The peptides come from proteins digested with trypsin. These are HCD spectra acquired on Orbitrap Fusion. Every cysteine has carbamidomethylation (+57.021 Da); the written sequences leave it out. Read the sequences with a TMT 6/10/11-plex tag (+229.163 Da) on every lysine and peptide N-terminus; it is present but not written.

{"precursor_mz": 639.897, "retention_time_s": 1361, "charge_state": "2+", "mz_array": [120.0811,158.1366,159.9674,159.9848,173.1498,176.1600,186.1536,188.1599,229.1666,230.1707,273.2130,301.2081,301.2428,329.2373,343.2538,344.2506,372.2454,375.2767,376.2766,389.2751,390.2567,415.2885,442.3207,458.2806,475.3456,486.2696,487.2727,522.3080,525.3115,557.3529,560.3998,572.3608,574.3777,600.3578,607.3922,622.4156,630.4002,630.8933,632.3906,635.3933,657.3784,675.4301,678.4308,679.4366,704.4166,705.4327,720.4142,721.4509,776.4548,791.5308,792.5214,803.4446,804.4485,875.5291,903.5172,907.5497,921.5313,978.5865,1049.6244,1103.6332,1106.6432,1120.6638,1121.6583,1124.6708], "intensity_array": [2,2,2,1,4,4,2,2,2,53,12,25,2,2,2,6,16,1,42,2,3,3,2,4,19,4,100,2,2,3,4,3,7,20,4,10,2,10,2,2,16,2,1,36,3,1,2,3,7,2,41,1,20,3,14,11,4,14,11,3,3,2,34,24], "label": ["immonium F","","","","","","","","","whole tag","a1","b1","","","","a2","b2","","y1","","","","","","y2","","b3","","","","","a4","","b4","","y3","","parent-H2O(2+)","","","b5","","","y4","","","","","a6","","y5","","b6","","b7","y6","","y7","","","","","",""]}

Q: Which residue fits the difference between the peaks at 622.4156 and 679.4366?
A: The separation is 57.0210, consistent with glycine (G) at residue mass 57.0215.

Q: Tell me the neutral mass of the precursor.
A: From (m/z − 1.00728) × 2 we get 1277.779 Da.

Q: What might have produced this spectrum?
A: {"AADIGFVK": "99%"}

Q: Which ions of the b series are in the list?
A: b1, b2, b3, b4, b5, b6 and b7.

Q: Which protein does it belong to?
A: Uncharacterized protein (CHLRE_08g358556v5, A8JIE5), residues 47 to 54.

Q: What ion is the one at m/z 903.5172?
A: That's b7 at m/z 903.5172, in other words the first 7 residues (AADIGFV), charge 1+.